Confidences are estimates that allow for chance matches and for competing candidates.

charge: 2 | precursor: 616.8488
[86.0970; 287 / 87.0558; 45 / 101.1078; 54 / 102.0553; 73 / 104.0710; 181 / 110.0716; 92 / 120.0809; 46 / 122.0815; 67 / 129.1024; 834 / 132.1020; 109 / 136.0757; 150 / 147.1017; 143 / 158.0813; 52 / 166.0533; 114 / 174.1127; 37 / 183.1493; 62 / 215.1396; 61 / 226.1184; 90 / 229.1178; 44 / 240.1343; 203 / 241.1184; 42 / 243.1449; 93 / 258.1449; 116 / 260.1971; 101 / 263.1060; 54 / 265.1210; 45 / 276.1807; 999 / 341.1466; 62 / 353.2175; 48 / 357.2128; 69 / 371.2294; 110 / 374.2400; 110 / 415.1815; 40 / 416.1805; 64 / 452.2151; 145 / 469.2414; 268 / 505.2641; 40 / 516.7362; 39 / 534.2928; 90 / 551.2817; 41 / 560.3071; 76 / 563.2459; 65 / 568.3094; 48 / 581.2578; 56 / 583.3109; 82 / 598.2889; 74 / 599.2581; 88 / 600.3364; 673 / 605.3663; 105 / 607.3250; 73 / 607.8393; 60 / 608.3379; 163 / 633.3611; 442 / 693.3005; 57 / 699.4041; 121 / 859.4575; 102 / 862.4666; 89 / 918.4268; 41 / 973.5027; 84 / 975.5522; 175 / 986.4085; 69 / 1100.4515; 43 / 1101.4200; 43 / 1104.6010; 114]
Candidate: KELYVPENKL
Confidence: almost certain, 99%
PTMs: none
Calculated mass: 1231.6812 Da
Mass error: +1.5 ppm
Intensity explained: 52%
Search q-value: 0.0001
Source protein: Bifunctional 3'-phosphoadenosine 5'-phosphosulfate synthase 1 (PAPSS1, O43252)
Residues: 235-244
Protein's organism: Homo sapiens
Annotation:
- y(1), 132.1020
- y(2), 260.1971
- y(3), 374.2400
- y(5), 600.3364
- y(6), 699.4041
- y(7), 862.4666
- y(8), 975.5522
- y(9), 1104.6010
- b(2), 258.1449
- b(3), 371.2294
- b(4), 534.2928
- b(5), 633.3611
- b(7), 859.4575
- b(8), 973.5027
- y(3)-NH3, 357.2128
- y(5)-NH3, 583.3109
- b(2)-H2O, 240.1343
- b(2)-NH3, 241.1184
- b(3)-H2O, 353.2175
- a(1), 101.1078
- a(5), 605.3663
- precursor-H2O(2+), 607.8393
- precursor-NH3(2+), 608.3379
- int(NK), 243.1449
- int(PEN), 341.1466
- int(PENK), 469.2414
- int(ELYV), 505.2641
- imm. L/I, 86.0970
- imm. N, 87.0558
- imm. E, 102.0553
- imm. Y, 136.0757

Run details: Taxon: Homo sapiens. Sample preparation did not include digestion with a protease. Precursors were fragmented using HCD; instrument: Q Exactive.